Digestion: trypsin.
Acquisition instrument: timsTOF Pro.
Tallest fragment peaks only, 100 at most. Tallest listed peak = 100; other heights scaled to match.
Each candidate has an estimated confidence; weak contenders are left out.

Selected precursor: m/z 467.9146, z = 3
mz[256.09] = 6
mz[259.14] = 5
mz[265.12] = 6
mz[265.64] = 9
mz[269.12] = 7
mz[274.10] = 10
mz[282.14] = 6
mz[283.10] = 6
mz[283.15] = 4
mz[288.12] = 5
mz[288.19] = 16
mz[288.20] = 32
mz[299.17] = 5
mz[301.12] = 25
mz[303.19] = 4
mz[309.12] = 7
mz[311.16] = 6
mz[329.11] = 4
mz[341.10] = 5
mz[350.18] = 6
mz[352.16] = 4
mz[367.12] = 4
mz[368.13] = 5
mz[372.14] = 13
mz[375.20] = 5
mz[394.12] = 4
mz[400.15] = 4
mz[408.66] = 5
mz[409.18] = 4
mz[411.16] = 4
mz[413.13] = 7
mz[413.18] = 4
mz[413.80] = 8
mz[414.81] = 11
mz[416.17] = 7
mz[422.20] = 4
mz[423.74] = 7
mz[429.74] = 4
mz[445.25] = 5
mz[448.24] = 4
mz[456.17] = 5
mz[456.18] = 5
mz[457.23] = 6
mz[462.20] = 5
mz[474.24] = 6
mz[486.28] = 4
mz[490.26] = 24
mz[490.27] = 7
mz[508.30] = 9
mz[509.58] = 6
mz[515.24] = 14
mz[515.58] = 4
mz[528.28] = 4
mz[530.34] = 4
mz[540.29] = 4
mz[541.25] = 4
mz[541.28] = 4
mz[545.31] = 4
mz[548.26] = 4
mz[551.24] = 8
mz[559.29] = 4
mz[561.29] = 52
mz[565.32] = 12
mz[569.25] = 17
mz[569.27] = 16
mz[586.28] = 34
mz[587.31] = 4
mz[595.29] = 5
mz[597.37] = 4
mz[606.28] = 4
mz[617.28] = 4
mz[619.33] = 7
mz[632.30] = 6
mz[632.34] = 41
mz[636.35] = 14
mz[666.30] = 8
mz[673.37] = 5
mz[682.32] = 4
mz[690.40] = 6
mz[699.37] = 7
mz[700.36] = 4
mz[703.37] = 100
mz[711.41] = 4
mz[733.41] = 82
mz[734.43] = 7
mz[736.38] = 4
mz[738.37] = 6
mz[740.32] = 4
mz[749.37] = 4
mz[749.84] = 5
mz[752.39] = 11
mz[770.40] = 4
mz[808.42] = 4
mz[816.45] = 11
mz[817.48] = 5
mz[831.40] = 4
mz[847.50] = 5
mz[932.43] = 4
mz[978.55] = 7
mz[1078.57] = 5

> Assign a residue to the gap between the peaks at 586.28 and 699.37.
A gap of 113.09 fits leucine or isoleucine (L/I), residue mass 113.08.

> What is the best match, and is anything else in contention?
TLADNAIAAASDLR
Estimated confidence: secure, 99%
Could also be: none found

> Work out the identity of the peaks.
256.09 internal-ASD-H2O
274.10 internal-ASD
288.20 y(2)
299.17 internal-NAI
490.26 y(4)
515.24 b(5)
561.29 y(5)
569.25 b(6)-NH3
586.28 b(6)
632.34 y(6)
682.32 b(7)-NH3
699.37 b(7)
703.37 y(7)
752.39 b(8)-H2O
770.40 b(8)
816.45 y(8)

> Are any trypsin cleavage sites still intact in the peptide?
Count: 0.

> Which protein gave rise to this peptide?
DUF2170 domain-containing protein (CCNA_02448, A0A0H3C934), residues 199 to 212.